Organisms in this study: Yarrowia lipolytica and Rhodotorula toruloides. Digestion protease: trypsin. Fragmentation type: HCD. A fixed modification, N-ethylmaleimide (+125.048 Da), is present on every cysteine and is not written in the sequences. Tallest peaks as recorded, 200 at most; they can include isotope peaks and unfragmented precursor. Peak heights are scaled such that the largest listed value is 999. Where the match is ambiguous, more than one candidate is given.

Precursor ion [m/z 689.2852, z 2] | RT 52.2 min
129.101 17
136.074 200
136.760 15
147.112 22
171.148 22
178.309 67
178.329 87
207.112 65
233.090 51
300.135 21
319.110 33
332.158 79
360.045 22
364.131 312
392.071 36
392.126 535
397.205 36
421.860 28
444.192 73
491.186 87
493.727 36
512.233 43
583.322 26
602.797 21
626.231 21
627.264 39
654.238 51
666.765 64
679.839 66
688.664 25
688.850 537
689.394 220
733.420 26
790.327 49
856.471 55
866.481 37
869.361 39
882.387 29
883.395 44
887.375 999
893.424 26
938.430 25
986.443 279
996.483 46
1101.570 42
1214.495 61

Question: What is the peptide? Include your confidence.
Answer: YCVPYDDYSK 99%

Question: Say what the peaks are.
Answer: 147.112 y1+, 397.205 y3+, 512.233 y4+, 627.264 y5+, 790.327 y6+, 887.375 y7+, 444.192 y7++, 986.443 y8+, 493.727 y8++, 1214.495 y9+, 392.126 b2+, 491.186 b3+, 129.101 y1-H2O+, 869.361 y7-H2O+, 364.131 a2+, 654.238 internal PYDDY, 136.074 immonium Y

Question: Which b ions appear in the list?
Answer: b2 and b3.

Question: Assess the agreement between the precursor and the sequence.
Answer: Error -2.6 ppm vs. calculated m/z 689.2870.